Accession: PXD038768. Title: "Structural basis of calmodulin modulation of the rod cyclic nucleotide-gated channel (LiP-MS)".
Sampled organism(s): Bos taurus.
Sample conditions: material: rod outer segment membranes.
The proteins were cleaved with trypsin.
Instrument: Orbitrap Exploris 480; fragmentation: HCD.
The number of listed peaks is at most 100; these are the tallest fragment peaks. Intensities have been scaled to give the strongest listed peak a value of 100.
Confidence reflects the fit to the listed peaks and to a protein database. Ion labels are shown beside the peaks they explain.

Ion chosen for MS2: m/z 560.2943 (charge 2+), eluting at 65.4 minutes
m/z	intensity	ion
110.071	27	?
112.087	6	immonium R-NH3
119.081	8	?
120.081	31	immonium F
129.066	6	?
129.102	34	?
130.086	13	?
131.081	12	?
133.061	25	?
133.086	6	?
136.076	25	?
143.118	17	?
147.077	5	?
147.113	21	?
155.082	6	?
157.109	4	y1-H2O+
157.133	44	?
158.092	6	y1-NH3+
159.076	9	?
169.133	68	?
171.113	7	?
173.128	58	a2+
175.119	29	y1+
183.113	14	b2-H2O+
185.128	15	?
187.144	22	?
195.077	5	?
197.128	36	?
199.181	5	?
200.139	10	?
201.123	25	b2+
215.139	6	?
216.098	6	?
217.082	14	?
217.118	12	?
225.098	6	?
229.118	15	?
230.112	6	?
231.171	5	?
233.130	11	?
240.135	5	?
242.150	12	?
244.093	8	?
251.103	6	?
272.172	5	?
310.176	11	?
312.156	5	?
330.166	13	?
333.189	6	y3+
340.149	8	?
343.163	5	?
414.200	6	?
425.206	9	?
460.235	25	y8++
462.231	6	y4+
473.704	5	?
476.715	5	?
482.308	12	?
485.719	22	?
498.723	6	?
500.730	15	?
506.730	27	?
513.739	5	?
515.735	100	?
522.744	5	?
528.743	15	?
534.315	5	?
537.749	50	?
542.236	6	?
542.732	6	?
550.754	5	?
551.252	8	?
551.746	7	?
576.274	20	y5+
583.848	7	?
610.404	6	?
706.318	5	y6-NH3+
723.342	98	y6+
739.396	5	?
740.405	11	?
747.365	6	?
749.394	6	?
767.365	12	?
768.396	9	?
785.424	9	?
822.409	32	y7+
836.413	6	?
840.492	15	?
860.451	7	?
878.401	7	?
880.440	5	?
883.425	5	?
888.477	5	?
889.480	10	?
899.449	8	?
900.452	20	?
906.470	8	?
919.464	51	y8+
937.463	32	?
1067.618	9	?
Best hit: SIPVFNETGR, 0.99
Elemental formula: C49H78N14O16 | Precursor mass error: +1.8 ppm | Share of listed intensity explained: 27% | Cleavages seen: 7 of 9 | Protein: Very-long-chain (3R)-3-hydroxyacyl-CoA dehydratase 3 (HACD3, A7YY55) | Position in protein: 300-309 | Protein's organism: Bos taurus | Observed mass: 1118.574 Da | Cleavage: one end was not made by the enzyme | Residues the ladder does not order: S1-I2, T8-G9